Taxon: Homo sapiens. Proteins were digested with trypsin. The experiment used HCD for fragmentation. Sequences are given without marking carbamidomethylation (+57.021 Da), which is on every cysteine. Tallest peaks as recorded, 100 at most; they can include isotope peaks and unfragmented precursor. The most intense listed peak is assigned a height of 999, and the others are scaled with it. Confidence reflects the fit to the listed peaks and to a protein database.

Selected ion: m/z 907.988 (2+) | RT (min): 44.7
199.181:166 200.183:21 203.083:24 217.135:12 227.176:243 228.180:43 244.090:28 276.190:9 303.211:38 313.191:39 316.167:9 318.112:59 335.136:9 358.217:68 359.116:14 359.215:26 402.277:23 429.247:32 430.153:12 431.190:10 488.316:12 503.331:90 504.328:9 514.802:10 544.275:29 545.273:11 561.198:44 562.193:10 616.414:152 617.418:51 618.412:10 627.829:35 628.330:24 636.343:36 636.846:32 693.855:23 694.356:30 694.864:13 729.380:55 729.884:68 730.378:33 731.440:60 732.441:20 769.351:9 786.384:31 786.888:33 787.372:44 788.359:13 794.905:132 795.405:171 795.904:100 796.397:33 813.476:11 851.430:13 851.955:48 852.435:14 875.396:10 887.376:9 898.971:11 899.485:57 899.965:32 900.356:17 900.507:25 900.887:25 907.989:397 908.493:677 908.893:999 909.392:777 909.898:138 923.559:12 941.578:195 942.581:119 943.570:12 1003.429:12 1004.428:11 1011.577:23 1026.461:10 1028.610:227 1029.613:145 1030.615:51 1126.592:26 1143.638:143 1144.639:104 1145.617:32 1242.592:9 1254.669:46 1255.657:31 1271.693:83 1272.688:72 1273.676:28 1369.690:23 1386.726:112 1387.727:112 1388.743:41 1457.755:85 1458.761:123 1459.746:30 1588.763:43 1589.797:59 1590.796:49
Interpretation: LLMADQDSPLDLTVRK
How sure: 99%
Formula: C78H135N21O26S
Matched intensity: 64%
Protein: Ligand-dependent corepressor (LCOR, Q96JN0)
Species: Homo sapiens
Measured neutral mass: 1813.961 Da
Peak assignments: 199.181 a(2); 200.183 a(2) M+1; 203.083 int. MA; 227.176 b(2); 228.180 b(2) M+1; 244.090 int. DQ; 303.211 y(2); 316.167 int. LMA; 318.112 int. MAD; 358.217 b(3); 359.116 int. DQD; 402.277 y(3); 429.247 b(4); 430.153 int. ADQD; 503.331 y(4); 514.802 y(9)(2+); 544.275 b(5); 616.414 y(5); 617.418 y(5) M+1; 627.829 y(11)-NH3(2+); 628.330 y(11)-NH3(2+) M+1; 636.343 y(11)(2+); 636.846 y(11)(2+) M+1; 693.855 y(12)(2+); 694.356 y(12)(2+) M+1; 729.380 y(13)(2+); 729.884 y(13)(2+) M+1; 731.440 y(6); 732.441 y(6) M+1; 769.351 b(7)-H2O; 786.384 y(14)-NH3(2+); 786.888 y(14)-NH3(2+) M+1; 787.372 b(7); 794.905 y(14)(2+); 795.405 y(14)(2+) M+1; 795.904 y(14)(2+) M+2; 851.430 y(15)(2+); 898.971 p-H2O(2+); 899.485 p-NH3(2+); 907.989 p(2+); 908.493 p(2+) M+1; 923.559 y(8)-H2O; 941.578 y(8); 942.581 y(8) M+1; 1011.577 y(9)-NH3; 1028.610 y(9); 1029.613 y(9) M+1; 1030.615 y(9) M+2; 1126.592 y(10)-NH3; 1143.638 y(10); 1144.639 y(10) M+1; 1254.669 y(11)-NH3; 1271.693 y(11); 1272.688 y(11) M+1; 1369.690 y(12)-NH3; 1386.726 y(12); 1387.727 y(12) M+1; 1457.755 y(13); 1458.761 y(13) M+1